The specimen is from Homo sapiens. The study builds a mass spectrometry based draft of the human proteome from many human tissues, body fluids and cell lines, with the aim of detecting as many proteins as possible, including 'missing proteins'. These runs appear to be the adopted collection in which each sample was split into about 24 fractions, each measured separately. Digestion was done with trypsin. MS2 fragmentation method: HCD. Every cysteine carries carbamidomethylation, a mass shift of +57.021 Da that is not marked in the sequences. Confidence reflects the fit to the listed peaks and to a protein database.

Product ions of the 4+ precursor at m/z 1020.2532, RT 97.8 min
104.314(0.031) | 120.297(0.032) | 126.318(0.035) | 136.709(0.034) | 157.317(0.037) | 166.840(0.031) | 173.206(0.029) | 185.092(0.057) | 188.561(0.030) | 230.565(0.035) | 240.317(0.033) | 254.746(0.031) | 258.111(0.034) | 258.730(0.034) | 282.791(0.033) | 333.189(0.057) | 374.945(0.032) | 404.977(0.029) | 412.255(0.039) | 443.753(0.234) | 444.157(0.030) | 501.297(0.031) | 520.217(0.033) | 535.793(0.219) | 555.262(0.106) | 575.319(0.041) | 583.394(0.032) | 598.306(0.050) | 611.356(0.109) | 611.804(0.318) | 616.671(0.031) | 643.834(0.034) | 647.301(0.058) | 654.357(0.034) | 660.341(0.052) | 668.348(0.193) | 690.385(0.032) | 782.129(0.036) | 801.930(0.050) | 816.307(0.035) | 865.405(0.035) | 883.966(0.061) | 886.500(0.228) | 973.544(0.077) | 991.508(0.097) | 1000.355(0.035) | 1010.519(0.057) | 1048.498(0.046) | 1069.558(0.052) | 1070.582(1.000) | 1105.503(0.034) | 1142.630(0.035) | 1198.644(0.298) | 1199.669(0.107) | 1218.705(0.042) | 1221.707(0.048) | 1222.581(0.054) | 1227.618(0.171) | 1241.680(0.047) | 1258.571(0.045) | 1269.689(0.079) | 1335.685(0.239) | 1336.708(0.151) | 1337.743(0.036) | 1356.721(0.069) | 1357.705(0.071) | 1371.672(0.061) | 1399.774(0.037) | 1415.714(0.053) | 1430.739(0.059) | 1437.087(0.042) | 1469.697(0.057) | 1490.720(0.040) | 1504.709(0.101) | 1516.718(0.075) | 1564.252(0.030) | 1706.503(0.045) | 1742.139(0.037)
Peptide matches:
1) GVHKEGSLGDELLPLGYSEPEQQEGASAGAPSPTLELASR via the M+1 peak: 40%
2) GVHKEGSLGDELLPLGYSEPEQQ[+0.9840]EGASAGAPSPTLELASR: 25%
3) GVHKEGSLGDELLPLGYSEPEQ[+0.9840]QEGASAGAPSPTLELASR: 25%
From protein: BTB/POZ domain-containing protein KCTD12 (KCTD12, Q96CX2)
Position in protein: 145-184
Interpreted peaks (top candidate): 333.189 y3; 575.319 y5; 886.500 y8; 443.753 y8^2; 973.544 y9; 1070.582 y10; 535.793 y10^2; 1198.644 y12; 1269.689 y13; 1356.721 y14; 1048.498 y21^2; 1371.672 y27^2; 555.262 b11^2; 611.804 b12^2; 1335.685 b13; 668.348 b13^2; 801.930 b16^2; 991.508 b19^2; 1415.714 b14-17; 185.092 internal-PS; 258.111 internal-EQ; 647.301 internal-PLGYSE